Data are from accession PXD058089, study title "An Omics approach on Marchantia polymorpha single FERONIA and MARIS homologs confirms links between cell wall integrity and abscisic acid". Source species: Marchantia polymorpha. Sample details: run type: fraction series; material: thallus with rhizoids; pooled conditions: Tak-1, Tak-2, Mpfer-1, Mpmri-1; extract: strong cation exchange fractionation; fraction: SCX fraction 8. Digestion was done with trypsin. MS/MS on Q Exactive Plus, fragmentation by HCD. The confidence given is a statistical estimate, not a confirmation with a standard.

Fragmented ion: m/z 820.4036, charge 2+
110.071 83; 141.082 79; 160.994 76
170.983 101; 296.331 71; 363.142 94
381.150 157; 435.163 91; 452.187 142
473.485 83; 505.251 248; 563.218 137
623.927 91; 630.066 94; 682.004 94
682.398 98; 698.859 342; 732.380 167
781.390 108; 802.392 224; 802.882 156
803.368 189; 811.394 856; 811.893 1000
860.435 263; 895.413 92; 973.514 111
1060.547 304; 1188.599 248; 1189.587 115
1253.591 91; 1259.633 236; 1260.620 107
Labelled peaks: 505.251 y4 | 732.380 y6 | 860.435 y7 | 973.514 y8 | 1060.547 y9 | 1188.599 y10 | 1259.633 y11 | 698.859 y12 2+ | 381.150 b3 | 452.187 b4 | 363.142 b3-H2O | 435.163 b4-NH3 | 563.218 b5-NH3 | 811.394 parent-H2O 2+ | 811.893 parent-NH3 2+ | 110.071 imm. H
What it could be: {"QDHAQSLQQVAMQR": 0.99}
Calculated monoisotopic mass: 1638.7896 Da
Mass error: +1.8 ppm
Cleavages seen: 8 of 13
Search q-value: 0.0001
Measured neutral mass: 1638.793 Da
Order not shown by the fragments: Q1-D2, Q9-V10, A11-R14